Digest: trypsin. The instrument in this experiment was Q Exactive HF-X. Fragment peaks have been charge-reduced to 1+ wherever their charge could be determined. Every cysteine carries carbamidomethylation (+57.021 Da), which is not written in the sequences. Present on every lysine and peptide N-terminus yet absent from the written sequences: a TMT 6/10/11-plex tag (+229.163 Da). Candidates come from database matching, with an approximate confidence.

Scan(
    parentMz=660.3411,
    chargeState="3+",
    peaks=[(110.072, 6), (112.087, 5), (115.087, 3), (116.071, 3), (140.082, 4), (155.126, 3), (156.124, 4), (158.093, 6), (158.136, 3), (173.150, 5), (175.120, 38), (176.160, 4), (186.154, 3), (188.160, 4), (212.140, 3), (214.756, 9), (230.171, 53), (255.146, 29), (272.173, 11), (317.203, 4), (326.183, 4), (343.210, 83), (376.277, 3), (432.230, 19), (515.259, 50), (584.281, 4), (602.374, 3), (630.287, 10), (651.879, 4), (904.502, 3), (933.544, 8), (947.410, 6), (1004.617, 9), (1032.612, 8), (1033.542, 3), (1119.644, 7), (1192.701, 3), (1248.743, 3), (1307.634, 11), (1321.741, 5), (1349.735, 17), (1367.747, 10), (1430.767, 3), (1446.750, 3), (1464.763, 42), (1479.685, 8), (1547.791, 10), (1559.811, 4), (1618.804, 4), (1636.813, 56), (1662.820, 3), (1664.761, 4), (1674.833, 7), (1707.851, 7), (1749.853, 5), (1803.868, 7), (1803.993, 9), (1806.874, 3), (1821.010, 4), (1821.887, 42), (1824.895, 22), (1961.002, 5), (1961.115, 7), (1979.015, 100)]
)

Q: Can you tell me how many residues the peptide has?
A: Number of residues: 15.

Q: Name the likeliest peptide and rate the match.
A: SDSGKVSTEN[+0.9840]GDAPR
Confidence in the match: secure

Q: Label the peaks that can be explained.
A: 1979.015 is precursor+, 343.210 is y3+, 1636.813 is b12+, 230.171 is tag ion, 515.259 is y5+, 1464.763 is b10+, 175.120 is y1+, 255.146 is y2-NH3+, 432.230 is b2+, 1349.735 is b9+, 272.173 is y2+, 1547.791 is y13+, 630.287 is y6+, 1004.617 is a6+, 933.544 is b5+, 1032.612 is b6+, 1119.644 is b7+, 1707.851 is b13+, 947.410 is y9+, 158.093 is y1-NH3+, 1321.741 is a9+, 112.087 is immonium R-NH3, 326.183 is y3-NH3+, 1618.804 is b12-H2O+, 317.203 is b1+, 1662.820 is y14+, 1446.750 is b10-H2O+

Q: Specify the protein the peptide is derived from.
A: Brefeldin A-inhibited guanine nucleotide-exchange protein 2 (ARFGEF2, Q9Y6D5), residues 258 to 272.

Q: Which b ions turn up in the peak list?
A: b1, b2, b5, b6, b7, b9, b10, b12 and b13.